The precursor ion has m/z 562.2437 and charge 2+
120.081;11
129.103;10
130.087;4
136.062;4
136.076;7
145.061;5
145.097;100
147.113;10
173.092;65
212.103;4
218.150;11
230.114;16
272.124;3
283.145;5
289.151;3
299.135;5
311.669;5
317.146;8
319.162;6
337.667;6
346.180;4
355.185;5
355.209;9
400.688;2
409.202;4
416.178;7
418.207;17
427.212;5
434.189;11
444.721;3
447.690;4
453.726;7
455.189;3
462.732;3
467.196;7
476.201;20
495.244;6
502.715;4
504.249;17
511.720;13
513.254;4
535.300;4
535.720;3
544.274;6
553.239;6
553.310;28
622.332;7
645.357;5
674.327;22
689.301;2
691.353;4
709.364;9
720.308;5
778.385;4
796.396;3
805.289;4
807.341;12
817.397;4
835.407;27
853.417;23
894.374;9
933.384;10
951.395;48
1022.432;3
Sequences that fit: {"TAGSSS(ph)PTHAK": "confident"}
PTMs: phosphorylation on S6
Elemental formula: C42H71N14O20P
Error: +1.9 ppm
Cleavages seen: 9 of 10
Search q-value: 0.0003
From protein: Claudin-11 (CLDN11, O75508)
Location: 193-203
Species: Homo sapiens
Neutral mass: 1122.473 Da
Ion assignments: 145.10 is a2, 173.09 is b2, 951.40 is y9, 553.31 is y5, 853.42 is y9-H3PO4, 476.20 is y9++, 230.11 is b3, 511.72 is y10++, 807.34 is y7, 218.15 is y2, 129.10 is y1-H2O, 933.38 is y9-H2O, 147.11 is y1, 709.36 is y7-H3PO4, 355.21 is y3, 894.37 is y8, 317.15 is b4, 467.20 is y9-H2O++, 622.33 is y6-H3PO4, 553.24 is precursor-H2O++, 145.06 is int(GS), 720.31 is y6, 355.19 is y7-H3PO4++, 311.67 is y6-H3PO4++, 427.21 is y9-H3PO4++, 299.14 is b4-H2O, 447.69 is y8++, 130.09 is y1-NH3, 212.10 is b3-H2O, 513.25 is precursor-H3PO4++, 535.30 is y5-H2O, 502.72 is y10-H2O++, 796.40 is y8-H3PO4, 1022.43 is y10, 289.15 is a4, 462.73 is y10-H3PO4++

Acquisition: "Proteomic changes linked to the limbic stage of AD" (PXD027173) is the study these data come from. Derived from Homo sapiens. Cryostat sections lysed in SDS/DTT, alkylated, ethanol precipitated; lysines chemically acetylated with NAS-d3 for global/acetylome, or Fe(III)-IMAC phosphopeptide enrichment; tryptic digestion; nanoLC C18 on Q Exactive HF-X, top20 or top15 DDA. The sample: material: brain tissue, hippocampal formation; clinical group: Alzheimer's disease (Braak stage III-IV); extract: Fe(III)-IMAC phosphopeptide enrichment. Digestion of the proteins employed trypsin. Fragmentation: HCD.